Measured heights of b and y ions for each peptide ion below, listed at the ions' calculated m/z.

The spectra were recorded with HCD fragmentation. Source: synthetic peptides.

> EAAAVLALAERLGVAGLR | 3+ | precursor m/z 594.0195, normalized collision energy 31
669.914, int 999 = y13(2+)
613.372, int 562 = y12(2+)
719.449, int 458 = y14(2+)
790.486, int 359 = y16(2+)
754.967, int 228 = y15(2+)
577.854, int 187 = y11(2+)
521.312, int 136 = y10(2+)
201.087, int 82 = b2
272.124, int 63 = b3
343.161, int 55 = b4
826.004, int 48 = y17(2+)
421.272, int 31 = y8(2+)
485.793, int 28 = y9(2+)
572.352, int 24 = y6
442.230, int 23 = b5
416.262, int 19 = y4
175.119, int 18 = y1
555.314, int 15 = b6
685.436, int 12 = y7
626.351, int 12 = b7
515.330, int 11 = y5
345.224, int 10 = y3

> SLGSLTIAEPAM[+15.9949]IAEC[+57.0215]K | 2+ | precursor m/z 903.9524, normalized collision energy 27
1135.512, int 999 = y10
935.432, int 941 = y8
1064.475, int 423 = y9
1349.644, int 345 = y12
1248.596, int 315 = y11
507.223, int 139 = y4
345.177, int 139 = b4
307.143, int 134 = y2
559.309, int 118 = b6
201.123, int 117 = b2
258.145, int 97 = b3
458.261, int 93 = b5
620.307, int 82 = y5
436.186, int 66 = y3
672.393, int 60 = b7
767.343, int 57 = y6
743.430, int 48 = b8
1462.728, int 37 = y13
147.113, int 35 = y1
838.380, int 35 = y7
1606.781, int 20 = y15
860.436, int 14 = y16(2+)
675.326, int 14 = y12(2+)
468.220, int 11 = y8(2+)
775.384, int 10 = y14(2+)

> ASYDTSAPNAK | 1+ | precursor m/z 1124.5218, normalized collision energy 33
429.246, int 999 = y4
500.283, int 155 = y5
688.362, int 105 = y7
587.315, int 83 = y6
218.150, int 60 = y2
332.193, int 54 = y3
437.167, int 34 = b4
696.284, int 30 = b7
803.389, int 29 = y8
538.214, int 24 = b5
966.453, int 22 = y9
625.246, int 21 = b6
978.416, int 20 = b10
159.076, int 12 = b2
147.113, int 8 = y1
1053.485, int 8 = y10

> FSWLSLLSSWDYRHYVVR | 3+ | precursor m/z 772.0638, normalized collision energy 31
890.960, int 999 = y14(2+)
947.502, int 435 = y15(2+)
790.902, int 332 = y12(2+)
734.360, int 278 = y11(2+)
847.444, int 226 = y13(2+)
1040.542, int 184 = y16(2+)
496.775, int 150 = y7(2+)
1084.058, int 106 = y17(2+)
690.844, int 95 = y10(2+)
421.187, int 94 = b3
175.119, int 69 = y1
235.108, int 66 = b2
992.542, int 46 = y7
673.378, int 28 = y5
554.288, int 13 = y8(2+)
534.271, int 12 = b4
647.328, int 12 = y9(2+)

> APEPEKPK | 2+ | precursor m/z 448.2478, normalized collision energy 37
598.356, int 999 = y5
244.166, int 398 = y2
169.097, int 301 = b2
372.261, int 114 = y3
727.398, int 113 = y6

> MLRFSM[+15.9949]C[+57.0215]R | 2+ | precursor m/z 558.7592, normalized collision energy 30
175.119, int 999 = y1
401.233, int 621 = b3
716.285, int 588 = y5
245.132, int 453 = b2
782.369, int 420 = b6
548.301, int 252 = b4
635.333, int 225 = b5
569.217, int 225 = y4
335.150, int 199 = y2
942.399, int 197 = b7
436.697, int 150 = y6(2+)

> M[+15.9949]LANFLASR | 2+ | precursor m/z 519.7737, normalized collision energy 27
778.421, int 999 = y7
707.383, int 626 = y6
261.127, int 535 = b2
332.164, int 352 = b3
333.188, int 286 = y3
446.272, int 286 = y4
593.341, int 210 = y5
891.505, int 101 = y8
262.151, int 101 = y2
446.207, int 59 = b4
175.119, int 38 = y1
706.359, int 19 = b6
777.396, int 10 = b7
389.714, int 8 = y7(2+)
297.174, int 3 = y5(2+)
864.428, int 3 = b8

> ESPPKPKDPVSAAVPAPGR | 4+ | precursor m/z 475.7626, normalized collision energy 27
497.283, int 999 = y5
497.288, int 999 = y15(3+)
249.145, int 412 = y5(2+)
329.193, int 259 = y3
652.846, int 79 = b13(2+)
400.230, int 73 = y4
702.380, int 38 = b14(2+)
217.082, int 31 = b2
617.327, int 27 = b12(2+)
175.119, int 27 = y1
165.100, int 19 = y3(2+)
596.352, int 17 = y6
581.809, int 11 = b11(2+)
298.679, int 10 = y6(2+)
879.457, int 7 = b8
1075.578, int 6 = b10
232.140, int 6 = y2
411.887, int 6 = b12(3+)